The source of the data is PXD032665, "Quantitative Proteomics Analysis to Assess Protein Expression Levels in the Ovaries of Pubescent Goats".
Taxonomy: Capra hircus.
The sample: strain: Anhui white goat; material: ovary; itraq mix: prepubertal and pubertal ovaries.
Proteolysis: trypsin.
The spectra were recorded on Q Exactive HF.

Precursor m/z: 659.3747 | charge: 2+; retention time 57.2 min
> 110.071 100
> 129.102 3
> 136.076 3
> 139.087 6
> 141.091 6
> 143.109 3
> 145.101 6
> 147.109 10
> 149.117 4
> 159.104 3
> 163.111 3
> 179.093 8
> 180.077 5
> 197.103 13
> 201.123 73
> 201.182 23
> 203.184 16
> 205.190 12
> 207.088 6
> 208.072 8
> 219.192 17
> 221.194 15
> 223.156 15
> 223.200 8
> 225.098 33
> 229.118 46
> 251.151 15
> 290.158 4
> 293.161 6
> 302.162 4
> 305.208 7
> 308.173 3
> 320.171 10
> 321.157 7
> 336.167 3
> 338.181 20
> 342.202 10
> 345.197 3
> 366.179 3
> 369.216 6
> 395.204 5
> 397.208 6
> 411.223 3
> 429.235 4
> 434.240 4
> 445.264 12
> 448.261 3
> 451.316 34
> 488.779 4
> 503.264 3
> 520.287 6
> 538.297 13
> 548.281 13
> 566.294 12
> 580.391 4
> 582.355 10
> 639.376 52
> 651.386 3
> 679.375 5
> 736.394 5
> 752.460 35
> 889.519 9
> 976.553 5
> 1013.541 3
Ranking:
1. DILSHLGMK[iTRAQ8plex], near certain, 99%
Calculated mass: 1316.7429 Da
Precursor error: -6.1 ppm
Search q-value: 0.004
Order not fixed by the main ion series: D1-I2
Matched peaks: y1 +K[iTRAQ8plex] 451.32, y2 +M 582.36, y3 +G 639.38, y4 +L 752.46, y5 +H 889.52, y5 2+ 445.26, y6 +S 976.55, y6 2+ 488.78, b2 +DI 229.12, b3 +L 342.20, b4 +S 429.24, b5 +H 566.29, b6 +L 679.38, b7 +G 736.39, b4-H2O 411.22, b5-H2O 548.28, a2 201.12, a5 538.30, int SH-CO 197.10, int SH-H2O 207.09, int HL-CO 223.16, int SH 225.10, int HL 251.15, int HLG 308.17, int LSH-H2O 320.17, int LSH 338.18, int SHLG 395.20, immonium H 110.07